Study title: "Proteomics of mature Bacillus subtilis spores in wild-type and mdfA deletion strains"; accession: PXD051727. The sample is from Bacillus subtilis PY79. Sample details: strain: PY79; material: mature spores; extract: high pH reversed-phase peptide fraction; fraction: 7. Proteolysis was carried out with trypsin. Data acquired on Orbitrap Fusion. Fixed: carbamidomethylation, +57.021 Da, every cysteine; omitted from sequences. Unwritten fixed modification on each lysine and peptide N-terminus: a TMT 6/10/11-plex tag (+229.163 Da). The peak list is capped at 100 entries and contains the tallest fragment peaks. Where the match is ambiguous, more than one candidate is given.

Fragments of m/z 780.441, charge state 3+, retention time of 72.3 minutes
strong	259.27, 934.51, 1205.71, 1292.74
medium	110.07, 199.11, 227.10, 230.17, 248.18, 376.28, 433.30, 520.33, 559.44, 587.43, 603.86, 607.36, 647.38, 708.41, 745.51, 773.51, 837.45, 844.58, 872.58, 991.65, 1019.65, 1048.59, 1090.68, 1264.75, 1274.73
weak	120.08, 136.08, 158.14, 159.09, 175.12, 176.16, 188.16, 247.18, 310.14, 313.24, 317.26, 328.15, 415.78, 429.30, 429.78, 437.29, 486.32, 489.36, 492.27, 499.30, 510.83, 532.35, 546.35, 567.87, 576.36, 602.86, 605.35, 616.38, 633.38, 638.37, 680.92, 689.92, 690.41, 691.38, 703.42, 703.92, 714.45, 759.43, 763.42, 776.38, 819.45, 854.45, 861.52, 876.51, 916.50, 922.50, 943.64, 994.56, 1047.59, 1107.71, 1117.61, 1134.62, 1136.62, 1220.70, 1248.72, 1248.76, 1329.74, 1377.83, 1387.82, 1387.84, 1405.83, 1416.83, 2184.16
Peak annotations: 376.28: y1; 433.30: y2; 520.33: y3; 607.36: y4; 708.41: y5; 837.45: y6; 934.51: y7; 1047.59: y8; 1134.62: y9; 587.43: b1; 773.51: b2; 872.58: b3; 1019.65: b4; 1090.68: b5; 1205.71: b6; 1292.74: b7; 1405.83: b8; 703.42: b8 2+; 690.41: y5-H2O; 691.38: y5-NH3; 819.45: y6-H2O; 916.50: y7-H2O; 1274.73: b7-H2O; 1387.82: b8-H2O; 559.44: a1; 745.51: a2; 844.58: a3; 991.65: a4; 1264.75: a7; 1377.83: a8; 199.11: int PE-CO; 227.10: int PE; 310.14: int PET-H2O; 328.15: int PET; 120.08: Imm-F; 159.09: Imm-W; 230.17: whole tag
Best candidate: KWVFADSLPETSSGK
Probability correct: 0.90
Elemental formula: C99[13C]12H174N21[15N]3O30; Monoisotopic mass: 2338.3141 Da; Matched intensity: 67%; Backbone bonds with an ion: 14 of 14; Protein's organism: Bacillus subtilis; Precursor neutral mass: 2338.301 Da; Residues the ladder does not order: none